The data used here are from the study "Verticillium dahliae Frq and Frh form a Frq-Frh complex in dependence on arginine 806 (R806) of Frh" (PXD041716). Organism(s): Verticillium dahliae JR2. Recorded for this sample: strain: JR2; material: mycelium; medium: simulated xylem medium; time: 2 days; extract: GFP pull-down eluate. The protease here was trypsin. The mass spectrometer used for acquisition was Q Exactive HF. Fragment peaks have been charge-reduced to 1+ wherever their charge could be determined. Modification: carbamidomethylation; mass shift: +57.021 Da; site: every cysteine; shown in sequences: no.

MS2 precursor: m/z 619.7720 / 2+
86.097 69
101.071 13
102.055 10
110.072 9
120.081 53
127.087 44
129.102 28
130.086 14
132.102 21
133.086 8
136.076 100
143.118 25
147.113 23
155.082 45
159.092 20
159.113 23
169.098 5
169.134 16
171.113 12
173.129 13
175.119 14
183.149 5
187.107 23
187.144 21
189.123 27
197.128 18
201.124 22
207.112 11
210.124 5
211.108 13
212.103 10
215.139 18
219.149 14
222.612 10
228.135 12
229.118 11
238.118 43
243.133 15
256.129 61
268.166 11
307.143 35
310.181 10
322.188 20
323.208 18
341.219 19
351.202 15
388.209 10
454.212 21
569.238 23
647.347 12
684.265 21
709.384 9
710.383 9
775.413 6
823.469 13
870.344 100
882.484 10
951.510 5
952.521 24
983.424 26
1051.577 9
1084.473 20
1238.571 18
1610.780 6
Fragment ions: 86.097 = immonium L/I; 120.081 = immonium F; 127.087 = a(2); 129.102 = y(1)-H2O; 130.086 = y(1)-NH3; 147.113 = y(1); 155.082 = b(2); 159.092 = immonium W; 187.144 = int TI-CO; 197.128 = int TI-H2O; 215.139 = int TI; 228.135 = a(3); 238.118 = b(3)-H2O; 256.129 = b(3); 307.143 = y(2); 351.202 = b(4)-H2O; 454.212 = y(3); 569.238 = y(4); 684.265 = y(5); 870.344 = y(6); 983.424 = y(7); 1084.473 = y(8)
Putative IDs:
1. GPTIWDDFCK	0.90
Molecular formula: C56H79N13O17S | Mass error: -11.5 ppm | Matched intensity: 53% | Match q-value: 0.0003 | Measured neutral mass: 1237.529 Da | Order not fixed by the main ion series: G1-P2